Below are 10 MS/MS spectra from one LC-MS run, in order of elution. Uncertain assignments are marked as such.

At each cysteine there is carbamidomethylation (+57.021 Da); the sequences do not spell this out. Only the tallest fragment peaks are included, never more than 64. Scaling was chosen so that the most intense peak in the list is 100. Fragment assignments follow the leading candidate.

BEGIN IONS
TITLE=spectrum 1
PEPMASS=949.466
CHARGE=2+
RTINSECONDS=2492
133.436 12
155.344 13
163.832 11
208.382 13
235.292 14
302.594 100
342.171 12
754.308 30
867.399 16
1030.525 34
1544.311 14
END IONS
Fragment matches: [(1030.525, "y9"), (754.308, "b6"), (867.399, "b7")]
ID: WLSDHDIPYPSPADRK via the M+1 peak
How sure: 0.60
Alternatives: none close
Observed mass: 1896.917 Da (M+1 peak)

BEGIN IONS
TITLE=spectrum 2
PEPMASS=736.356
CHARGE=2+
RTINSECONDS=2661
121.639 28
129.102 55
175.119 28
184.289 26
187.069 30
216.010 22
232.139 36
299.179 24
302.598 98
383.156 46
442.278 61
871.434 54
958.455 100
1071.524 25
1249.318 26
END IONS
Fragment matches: [(175.119, "y1"), (232.139, "y2"), (442.278, "y4"), (871.434, "y8"), (958.455, "y9"), (1071.524, "y10"), (187.069, "b2"), (383.156, "b4-H2O")]
ID: EGVDLSGQDQ[+0.9840]PLGR
How sure: 0.60
Alternatives: EGVDLSGQ[+0.9840]DQPLGR (0.35)
Positional isomers that this scan does not fully resolve.
Protein match: Sphingolipid long chain base-responsive protein PIL1 (ASPBRDRAFT_673367, A0A1L9UMG1); Location: 292-305; Observed mass: 1470.697 Da

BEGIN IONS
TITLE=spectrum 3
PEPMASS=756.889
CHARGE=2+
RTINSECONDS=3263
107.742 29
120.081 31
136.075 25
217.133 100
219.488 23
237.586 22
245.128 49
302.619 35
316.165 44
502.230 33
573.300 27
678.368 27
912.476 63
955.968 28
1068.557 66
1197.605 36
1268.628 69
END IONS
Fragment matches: [(678.368, "y6"), (912.476, "y8"), (1068.557, "y10"), (1197.605, "y11"), (1268.628, "y12"), (245.128, "b2"), (316.165, "b3"), (502.230, "b5"), (217.133, "a2"), (120.081, "immonium F"), (136.075, "immonium Y")]
ID: PFAEGVYAITSTTR
How sure: 0.90
Alternatives: none close
Share of listed intensity explained: 77%; Protein match: BTB domain transcription factor (ASPBRDRAFT_178093, A0A1L9UKB6); Location: 483-496; Observed mass: 1511.763 Da

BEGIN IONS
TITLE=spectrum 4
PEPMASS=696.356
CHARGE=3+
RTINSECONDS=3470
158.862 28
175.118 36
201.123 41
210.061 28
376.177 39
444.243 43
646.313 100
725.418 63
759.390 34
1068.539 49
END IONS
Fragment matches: [(376.177, "y4"), (646.313, "y7"), (759.390, "y8"), (444.243, "b4"), (725.418, "b7"), (1068.539, "b10")]
ID: SKLDPALVEDVCLGNVGDGK via the M+1 peak
How sure: 0.90
Alternatives: none close
Share of listed intensity explained: 71%; Protein match: Uncharacterized protein (ASPBRDRAFT_28861, A0A1L9UPP3); Location: 70-89; Observed mass: 2086.046 Da (M+1 peak)

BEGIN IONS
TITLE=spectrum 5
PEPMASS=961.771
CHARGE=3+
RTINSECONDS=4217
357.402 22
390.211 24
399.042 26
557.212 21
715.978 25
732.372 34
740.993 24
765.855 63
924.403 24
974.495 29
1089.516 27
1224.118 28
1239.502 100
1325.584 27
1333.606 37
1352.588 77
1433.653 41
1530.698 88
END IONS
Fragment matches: [(732.372, "y5"), (974.495, "y7"), (1089.516, "y8"), (1433.653, "y11"), (1530.698, "y12"), (765.855, "y12^2"), (924.403, "b9"), (1239.502, "b12"), (1352.588, "b13")]
ID: TAVEEGHAEEEGIPTNEDELEEWIR via the M+1 peak
How sure: 0.90
Alternatives: none close
Share of listed intensity explained: 67%; Protein match: Malic enzyme (ASPBRDRAFT_137776, A0A1L9U4N2); Location: 545-569; Observed mass: 2882.291 Da (M+1 peak)

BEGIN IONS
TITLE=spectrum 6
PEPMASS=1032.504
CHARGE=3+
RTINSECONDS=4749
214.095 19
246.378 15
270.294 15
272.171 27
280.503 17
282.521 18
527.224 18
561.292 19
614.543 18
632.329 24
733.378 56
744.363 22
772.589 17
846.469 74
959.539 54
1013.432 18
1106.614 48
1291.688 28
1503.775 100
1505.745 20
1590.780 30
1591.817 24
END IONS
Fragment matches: [(272.171, "y2"), (561.292, "y5"), (632.329, "y6"), (733.378, "y7"), (846.469, "y8"), (959.539, "y9"), (1106.614, "y10"), (1291.688, "y12"), (1503.775, "y14"), (1590.780, "y15")]
ID: IATVEASNASVCNWSPDGQFILTATTSPR via the M+2 peak
How sure: 0.80
Alternatives: IATVEASN[+0.9840]ASVCNWSPDGQFILTATTSPR via the M+1 peak (0.05)
The extra dalton could be deamidation or an isotope peak.
Protein match: Eukaryotic translation initiation factor 2A (ASPBRDRAFT_191577, A0A1L9V321); Location: 354-382; Observed mass: 3094.490 Da (M+2 peak)

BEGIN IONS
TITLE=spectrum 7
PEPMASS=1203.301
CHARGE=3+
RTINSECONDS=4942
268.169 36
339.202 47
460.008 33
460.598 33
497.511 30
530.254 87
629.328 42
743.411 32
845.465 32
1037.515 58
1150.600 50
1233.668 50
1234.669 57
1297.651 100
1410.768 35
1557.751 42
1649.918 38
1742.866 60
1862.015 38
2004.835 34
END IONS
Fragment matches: [(1037.515, "y8"), (1150.600, "y9"), (1297.651, "y10"), (1410.768, "y11"), (1862.015, "y16"), (845.465, "y7-CH4SO"), (1233.668, "y10-CH4SO"), (339.202, "internal PVAA"), (1234.669, "y10-CH4SO 13C")]
ID: ASYTEQEVDIQHTLKPVAALIFIQNNM[+15.9949]VFLR via the M+3 peak
How sure: 0.55
Alternatives: none close
Observed mass: 3606.881 Da (M+3 peak)

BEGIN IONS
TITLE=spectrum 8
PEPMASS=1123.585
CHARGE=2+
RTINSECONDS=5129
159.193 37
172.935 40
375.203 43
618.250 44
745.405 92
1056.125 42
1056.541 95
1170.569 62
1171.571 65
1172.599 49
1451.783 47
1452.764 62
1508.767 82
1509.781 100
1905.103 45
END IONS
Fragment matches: [(375.203, "y3"), (745.405, "y6"), (1056.541, "y9"), (1171.571, "y10"), (1452.764, "y13"), (1509.781, "y14")]
ID: TIFNLM[+15.9949]GPLAN[+0.9840]PVDWAIEAR via the M+1 peak
How sure: 0.50
Alternatives: TIFNLM[+15.9949]GPLANPVDWAIEAR via the M+2 peak (0.40)
The extra dalton could be deamidation or an isotope peak.
Protein match: Glycosyl transferase family 3 domain-containing protein (ASPBRDRAFT_193474, A0A1L9UT23); Location: 210-229; Observed mass: 2245.155 Da (M+1 peak)

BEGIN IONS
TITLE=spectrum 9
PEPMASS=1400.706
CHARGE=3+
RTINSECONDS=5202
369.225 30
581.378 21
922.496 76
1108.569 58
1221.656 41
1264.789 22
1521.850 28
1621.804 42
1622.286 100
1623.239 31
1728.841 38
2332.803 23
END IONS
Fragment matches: [(369.225, "y3"), (581.378, "y5"), (922.496, "y8"), (1108.569, "y9"), (1221.656, "y10"), (1521.850, "y13"), (1621.804, "y27^2"), (1728.841, "y29^2")]
ID: WDLSIQTIPEEKQDDFEFDILDATKIWPEDLVPPR via the M+1 peak
How sure: 0.60
Alternatives: none close
Observed mass: 4199.096 Da (M+1 peak)

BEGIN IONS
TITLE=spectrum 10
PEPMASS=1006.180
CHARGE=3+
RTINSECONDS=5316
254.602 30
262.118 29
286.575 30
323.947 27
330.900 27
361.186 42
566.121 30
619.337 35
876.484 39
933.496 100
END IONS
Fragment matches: [(619.337, "y7"), (876.484, "y10"), (933.496, "y11"), (262.118, "b2"), (361.186, "b3")]
ID: FNVPTAAGGTAPAAGNDWLSAIGSAVASVASGK via the M+1 peak
How sure: 0.60
Alternatives: none close
Observed mass: 3015.518 Da (M+1 peak)

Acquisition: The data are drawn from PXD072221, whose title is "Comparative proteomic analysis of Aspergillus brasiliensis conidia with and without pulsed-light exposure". Taxon: Aspergillus brasiliensis CBS 101740. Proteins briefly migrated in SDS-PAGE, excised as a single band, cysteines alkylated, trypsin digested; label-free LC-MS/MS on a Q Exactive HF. Conditions of this sample: strain: CBS 101740; material: conidia; treatment: untreated control; dose: 0 J/cm2. The enzyme used for digestion was trypsin. Note that the instrument was Q Exactive HF.